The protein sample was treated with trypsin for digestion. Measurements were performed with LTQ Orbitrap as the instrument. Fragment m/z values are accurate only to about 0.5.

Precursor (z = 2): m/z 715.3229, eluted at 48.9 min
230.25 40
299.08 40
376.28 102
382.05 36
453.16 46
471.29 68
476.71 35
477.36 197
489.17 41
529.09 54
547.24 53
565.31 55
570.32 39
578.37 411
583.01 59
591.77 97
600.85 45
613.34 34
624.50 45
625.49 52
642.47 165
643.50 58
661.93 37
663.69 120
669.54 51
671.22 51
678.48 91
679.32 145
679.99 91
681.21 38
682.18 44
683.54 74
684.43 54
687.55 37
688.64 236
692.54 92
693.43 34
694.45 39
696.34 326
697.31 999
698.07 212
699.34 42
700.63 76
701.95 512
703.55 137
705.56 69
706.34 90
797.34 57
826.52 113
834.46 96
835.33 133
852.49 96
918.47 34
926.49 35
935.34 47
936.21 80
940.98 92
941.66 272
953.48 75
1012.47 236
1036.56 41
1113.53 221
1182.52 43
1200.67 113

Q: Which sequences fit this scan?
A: {"DNSTADELTTNDK(+6.02)": "confident"}

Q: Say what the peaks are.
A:
ion	m/z
y6	697.31
y8	941.66
y9	1012.47
y10	1113.53
y6-H2O	679.32
y11	1200.67
y7	826.52
y11-H2O++	591.77
parent-H2O++	706.34
y11++	600.85
y11-H2O	1182.52
b5	489.17
b2	230.25
b3-H2O	299.08
y3	382.05

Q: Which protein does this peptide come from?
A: Ribosomal RNA-processing protein 1 (RRP1, P35178), residues 81 to 93.